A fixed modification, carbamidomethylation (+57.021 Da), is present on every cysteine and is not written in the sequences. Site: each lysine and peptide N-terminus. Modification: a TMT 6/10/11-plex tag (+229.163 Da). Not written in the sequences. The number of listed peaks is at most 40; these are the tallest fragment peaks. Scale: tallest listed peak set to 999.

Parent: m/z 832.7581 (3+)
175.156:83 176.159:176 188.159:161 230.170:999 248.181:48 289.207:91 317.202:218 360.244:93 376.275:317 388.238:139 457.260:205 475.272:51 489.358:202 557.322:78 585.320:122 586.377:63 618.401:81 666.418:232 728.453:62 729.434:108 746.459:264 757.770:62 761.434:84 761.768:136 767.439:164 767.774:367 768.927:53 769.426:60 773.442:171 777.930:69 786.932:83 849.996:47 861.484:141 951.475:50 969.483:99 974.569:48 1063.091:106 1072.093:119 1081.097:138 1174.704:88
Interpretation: SASQS(ph)S(ph)LDKLDQELK
Conf.: 0.75
Lower-ranked matches: SAS(ph)QSS(ph)LDKLDQELK, 0.15; SAS(ph)QS(ph)SLDKLDQELK, 0.10
Positional isomers that this scan does not fully resolve.
Source protein: C-Jun-amino-terminal kinase-interacting protein 4 (SPAG9, O60271)
Marked peaks (top candidate):
intact tag 230.17
y1 376.28
y4 746.46
y7++ 666.42
b1 317.20
b3-H2O 457.26
y2 489.36
y5 861.48
b2 388.24
b4-H2O 585.32
y4-NH3 729.43
a2 360.24
a1 289.21
y3 618.40
internal LDK 586.38
y4-H2O 728.45
b3 475.27
y6 974.57

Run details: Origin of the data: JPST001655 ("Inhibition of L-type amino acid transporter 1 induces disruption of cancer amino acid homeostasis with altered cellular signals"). The analysed material came from Homo sapiens. Conditions of this sample: material: biliary tract cancer cells; strain: KKU-213; time: 30 min; extract: Fe(III)-IMAC phosphopeptide enrichment. The digesting enzyme was trypsin. Measurements were performed with Q Exactive as the instrument.